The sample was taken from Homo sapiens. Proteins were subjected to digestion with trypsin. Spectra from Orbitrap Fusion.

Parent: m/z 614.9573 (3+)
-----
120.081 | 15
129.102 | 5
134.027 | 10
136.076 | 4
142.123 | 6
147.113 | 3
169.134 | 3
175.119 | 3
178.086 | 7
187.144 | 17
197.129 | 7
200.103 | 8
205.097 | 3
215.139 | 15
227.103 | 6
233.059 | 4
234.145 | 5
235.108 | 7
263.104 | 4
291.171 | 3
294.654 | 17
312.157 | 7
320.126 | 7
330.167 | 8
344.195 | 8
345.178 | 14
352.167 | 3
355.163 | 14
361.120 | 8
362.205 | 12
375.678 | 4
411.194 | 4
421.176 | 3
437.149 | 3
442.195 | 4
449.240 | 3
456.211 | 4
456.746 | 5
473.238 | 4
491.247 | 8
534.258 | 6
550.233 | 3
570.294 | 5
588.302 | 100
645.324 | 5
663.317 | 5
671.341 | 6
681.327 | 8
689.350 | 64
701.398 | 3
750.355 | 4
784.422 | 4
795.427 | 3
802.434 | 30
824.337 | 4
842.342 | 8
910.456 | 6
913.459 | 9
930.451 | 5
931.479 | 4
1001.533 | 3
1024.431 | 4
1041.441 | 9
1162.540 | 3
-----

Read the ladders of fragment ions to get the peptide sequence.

A neutral mass of 1841.850 Da follows from the precursor at m/z 614.9573 with charge 3+.

Beginning at water plus a proton (19.018), read the y ions from the C-terminus:
y1 147.113: +128.095 = K
y2 234.145: +87.032 = S
y3 362.205: +128.060 = Q
y4 491.247: +129.042 = E
y5 588.302: +97.055 = P
y6 689.350: +101.048 = T
y7 802.434: +113.084 = L/I
y9 1001.533: +199.099 = a gap that fits A + Q (order open)
y10 1162.540: +161.007 = C(+58.01)
How far from the last y ion to MH+? 680.32 = residues left unassigned

b series read N-terminus first; origin at a proton (1.007):
b2 215.139: +214.132 = a gap that fits L/I + T (order open)
b3 330.167: +115.028 = D
b5 534.258: +204.091 = a gap that fits F + G (order open)
b6 681.327: +147.069 = F
b7 842.342: +161.015 = C(+58.01)
b9 1041.441: +199.099 = a gap that fits A + Q (order open)

These steps get as far as [214.132]D[204.091]FC[+58.0055][199.099]LTPEQSK, leaving the gaps open. L is written for L/I.

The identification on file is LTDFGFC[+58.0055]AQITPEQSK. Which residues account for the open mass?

214.132: LT, 214.132 by calculation
204.091: FG, 204.090 by calculation
199.099: AQ, 199.096 by calculation
Peptide mass: 1841.851 Da (calculated).

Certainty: very strong, 99%
Marked peaks: y_1 = 147.113; y_2 = 234.145; y_3 = 362.205; y_4 = 491.247; y_5 = 588.302; y_5++ = 294.654; y_6 = 689.350; y_6++ = 345.178; y_7 = 802.434; y_9 = 1001.533; y_10 = 1162.540; b_2 = 215.139; b_3 = 330.167; b_5 = 534.258; b_6 = 681.327; b_7 = 842.342; b_9 = 1041.441; y_1-H2O = 129.102; y_3-H2O = 344.195; y_4-H2O = 473.238; y_5-H2O = 570.294; y_6-H2O = 671.341; y_7-H2O = 784.422; y_8-NH3 = 913.459; y_8-H2O++ = 456.746; b_2-H2O = 197.129; b_3-H2O = 312.157; b_6-H2O = 663.317; b_7-H2O = 824.337; a_2 = 187.144; internal AQ = 200.103; internal FG = 205.097; internal PE = 227.103; internal C[+58.0055]A = 233.059; internal DF-CO = 235.108; internal DF = 263.104; internal DFG = 320.126; internal FGF = 352.167; internal PEQ = 355.163; internal C[+58.0055]AQ = 361.120; internal TDFG = 421.176; internal GFC[+58.0055]A = 437.149; internal PEQS = 442.195; internal TPEQ = 456.211; imm F = 120.081